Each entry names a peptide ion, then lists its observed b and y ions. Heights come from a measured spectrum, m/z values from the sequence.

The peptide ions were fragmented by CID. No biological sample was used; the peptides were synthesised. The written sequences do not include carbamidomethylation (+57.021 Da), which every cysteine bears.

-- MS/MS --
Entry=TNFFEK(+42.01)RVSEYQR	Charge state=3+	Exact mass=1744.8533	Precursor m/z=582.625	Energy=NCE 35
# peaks
216.098	10 [b2]
363.166	6 [b3]
466.241	6 [y3]
469.246	9 [y7(2+)]
483.246	2 [b7(2+)]
510.235	4 [b4]
532.780	7 [b8(2+)]
554.299	24 [y8(2+)]
576.296	14 [b9(2+)]
595.283	4 [y4]
618.820	27 [y9(2+)]
639.277	1 [b5]
640.817	1 [b10(2+)]
682.315	11 [y5]
692.354	47 [y10(2+)]
765.889	100 [y11(2+)]
781.384	2 [y6]
786.378	2 [b12(2+)]
809.383	1 [b6]
822.910	1 [y12(2+)]

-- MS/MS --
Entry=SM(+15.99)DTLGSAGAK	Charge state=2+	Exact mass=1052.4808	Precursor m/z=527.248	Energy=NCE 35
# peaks
217.124	2 [y5(2+)]
218.150	8 [y2]
235.075	27 [b2]
275.171	7 [y3]
346.208	9 [y4]
350.102	18 [b3]
410.214	2 [y9(2+)]
433.241	18 [y5]
451.149	20 [b4]
483.732	9 [y10(2+)]
490.262	88 [y6]
564.233	17 [b5]
603.346	43 [y7]
621.255	4 [b6]
704.394	31 [y8]
708.287	2 [b7]
779.324	8 [b8]
819.421	100 [y9]
907.383	3 [b10]

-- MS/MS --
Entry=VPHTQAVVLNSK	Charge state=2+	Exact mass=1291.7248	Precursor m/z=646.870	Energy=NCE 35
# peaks
334.187	1 [b3]
348.188	2 [y3]
461.272	3 [y4]
548.809	100 [y10(2+)]
560.340	3 [y5]
597.336	13 [y11(2+)]
659.409	1 [y6]
730.446	3 [y7]
733.399	2 [b7]
832.468	2 [b8]
858.504	5 [y8]
945.552	2 [b9]
959.552	6 [y9]
1059.595	1 [b10]
1096.611	3 [y10]

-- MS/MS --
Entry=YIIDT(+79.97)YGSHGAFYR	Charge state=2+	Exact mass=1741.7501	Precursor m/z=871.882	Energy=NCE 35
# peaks
277.155	12 [b2]
338.182	9 [y2]
390.239	4 [b3]
447.714	3 [y8(2+)]
485.251	20 [y3]
505.266	13 [b4]
529.246	10 [y9(2+)]
556.288	13 [y4]
594.242	7 [b10(2+)]
613.309	59 [y5]
619.753	12 [y10(2+)]
629.761	3 [b11(2+)]
677.267	14 [y11(2+)]
686.280	5 [b5]
733.809	63 [y12(2+)]
750.368	31 [y6]
784.826	4 [b13(2+)]
790.351	11 [y13(2+)]
837.400	23 [y7]
849.343	10 [b6]
894.422	100 [y8]
906.365	1 [b7]
993.396	1 [b8]
1057.485	59 [y9]
1130.455	11 [b9]
1187.477	5 [b10]
1238.499	13 [y10]
1258.514	8 [b11]
1353.526	11 [y11]
1405.582	5 [b12]
1466.610	6 [y12]
1568.646	6 [b13]

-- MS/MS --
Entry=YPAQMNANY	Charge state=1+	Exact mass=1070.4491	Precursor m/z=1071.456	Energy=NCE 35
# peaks
332.160	3 [b3]
460.219	24 [b4]
481.204	3 [y4]
591.260	40 [b5]
612.245	11 [y5]
705.302	48 [b6]
740.303	28 [y6]
776.340	66 [b7]
811.340	10 [y7]
890.383	100 [b8]
908.393	43 [y8]

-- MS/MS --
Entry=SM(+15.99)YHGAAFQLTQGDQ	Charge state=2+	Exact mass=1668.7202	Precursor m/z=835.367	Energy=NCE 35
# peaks
319.125	7 [y3]
447.183	17 [y4]
548.231	33 [y5]
561.755	7 [b10(2+)]
612.279	23 [b11(2+)]
661.315	23 [y6]
663.255	20 [b6]
676.309	13 [b12(2+)]
704.819	17 [b13(2+)]
718.334	7 [y13(2+)]
734.293	83 [b7]
762.333	100 [b14(2+)]
789.374	27 [y7]
791.851	3 [y14(2+)]
881.361	37 [b8]
936.442	17 [y8]
1007.479	13 [y9]
1009.420	40 [b9]
1122.504	77 [b10]
1223.551	40 [b11]
1351.610	37 [b12]
1408.631	7 [b13]
1523.658	13 [b14]

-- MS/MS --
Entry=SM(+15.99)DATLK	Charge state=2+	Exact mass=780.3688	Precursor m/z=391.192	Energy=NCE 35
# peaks
147.113	7 [y1]
235.075	16 [b2]
260.197	6 [y2]
347.676	15 [y6(2+)]
350.102	12 [b3]
361.245	8 [y3]
421.139	2 [b4]
432.282	10 [y4]
522.186	3 [b5]
547.309	100 [y5]
635.271	3 [b6]
694.344	4 [y6]

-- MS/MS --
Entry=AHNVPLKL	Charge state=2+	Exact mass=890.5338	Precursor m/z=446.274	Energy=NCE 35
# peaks
132.102	2 [y1]
209.103	72 [b2]
211.611	2 [b4(2+)]
260.197	22 [y2]
323.146	21 [b3]
373.281	3 [y3]
380.727	14 [b7(2+)]
410.756	37 [y7(2+)]
422.215	67 [b4]
470.334	52 [y4]
519.267	5 [b5]
569.402	20 [y5]
632.352	100 [b6]
683.445	79 [y6]
760.446	9 [b7]

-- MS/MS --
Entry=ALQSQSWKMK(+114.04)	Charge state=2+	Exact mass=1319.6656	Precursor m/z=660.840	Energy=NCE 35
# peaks
261.156	44 [y1]
313.187	17 [b3]
392.196	64 [y2]
397.205	2 [y5(2+)]
400.219	13 [b4]
504.750	4 [y7(2+)]
520.291	70 [y3]
528.278	21 [b5]
530.766	2 [b9(2+)]
568.779	37 [y8(2+)]
615.310	25 [b6]
625.322	9 [y9(2+)]
706.370	56 [y4]
793.403	100 [y5]
801.389	21 [b7]
921.461	20 [y6]
929.484	20 [b8]
1008.493	65 [y7]
1060.524	63 [b9]
1136.552	5 [y8]

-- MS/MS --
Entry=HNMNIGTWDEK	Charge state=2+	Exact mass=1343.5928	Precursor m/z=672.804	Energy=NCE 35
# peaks
252.109	30 [b2]
276.155	26 [y2]
383.150	7 [b3]
391.182	10 [y3]
497.193	14 [b4]
577.262	18 [y4]
599.751	1 [b10(2+)]
604.274	3 [y10(2+)]
610.277	43 [b5]
667.298	1 [b6]
678.309	3 [y5]
735.331	68 [y6]
768.346	13 [b7]
848.415	23 [y7]
954.425	11 [b8]
962.458	41 [y8]
1069.452	91 [b9]
1093.498	100 [y9]
1198.495	25 [b10]
1207.541	79 [y10]

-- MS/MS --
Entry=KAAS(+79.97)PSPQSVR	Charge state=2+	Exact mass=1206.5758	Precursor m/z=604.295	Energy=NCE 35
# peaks
175.119	3 [y1]
200.139	5 [b2]
268.117	2 [b5(2+)]
271.176	4 [b3]
274.187	2 [y2]
293.669	2 [y5(2+)]
337.185	2 [y6(2+)]
361.219	5 [y3]
424.189	2 [b8(2+)]
438.175	7 [b4]
489.278	6 [y4]
504.729	4 [y9(2+)]
517.239	13 [b10(2+)]
535.228	3 [b5]
540.248	22 [y10(2+)]
586.331	92 [y5]
622.260	7 [b6]
673.363	3 [y6]
719.312	3 [b7]
770.416	100 [y7]
847.371	3 [b8]
937.414	9 [y8]
1008.451	7 [y9]
1033.471	9 [b10]
1079.488	11 [y10]

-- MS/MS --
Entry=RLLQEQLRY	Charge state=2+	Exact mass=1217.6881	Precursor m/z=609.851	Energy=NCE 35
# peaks
320.692	13 [b5(2+)]
338.182	3 [y2]
383.277	10 [b3]
511.335	16 [b4]
519.314	100 [b8(2+)]
579.325	29 [y4]
640.378	29 [b5]
768.436	23 [b6]
836.426	3 [y6]
881.520	19 [b7]
949.510	10 [y7]
1062.594	16 [y8]

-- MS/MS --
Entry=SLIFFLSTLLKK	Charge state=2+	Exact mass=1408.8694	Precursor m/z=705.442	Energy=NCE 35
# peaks
201.123	3 [b2]
275.208	4 [y2]
314.207	17 [b3]
345.231	1 [y6(2+)]
388.292	2 [y3]
461.276	7 [b4]
475.308	8 [y8(2+)]
501.376	10 [y4]
548.842	49 [y9(2+)]
602.424	14 [y5]
605.384	100 [y10(2+)]
608.344	12 [b5]
661.926	21 [y11(2+)]
689.456	72 [y6]
721.428	4 [b6]
802.540	60 [y7]
808.460	5 [b7]
909.508	3 [b8]
949.608	72 [y8]
1022.592	4 [b9]
1096.677	78 [y9]
1135.676	8 [b10]
1209.760	16 [y10]
1263.771	6 [b11]